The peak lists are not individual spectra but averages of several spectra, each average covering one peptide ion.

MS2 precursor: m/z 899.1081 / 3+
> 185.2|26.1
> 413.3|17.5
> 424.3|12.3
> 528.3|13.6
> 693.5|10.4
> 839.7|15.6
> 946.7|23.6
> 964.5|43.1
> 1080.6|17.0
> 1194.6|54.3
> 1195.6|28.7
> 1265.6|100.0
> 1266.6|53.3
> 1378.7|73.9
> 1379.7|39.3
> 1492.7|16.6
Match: LLVVYSETLDALLADDSSDHDTFR (0.90)
Elemental formula: C118H183N29O43
Theoretical neutral mass: 2694.3025 Da
Explained intensity: 79%
Bond coverage: 6 of 23
Order not fixed by the main ion series: L1-E7, T8-L9, D10-L12, S17-R24
Ion assignments:
839.7 y15++
946.7 y17++
964.5 y8
1194.6 y10
1195.6 y10 isotope
1265.6 y11
1266.6 y11 isotope
1378.7 y12
1379.7 y12 isotope

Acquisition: The sample is from Zea mays. Frag. method: HCD. MS2 resolution: low (0.5 m/z tolerance).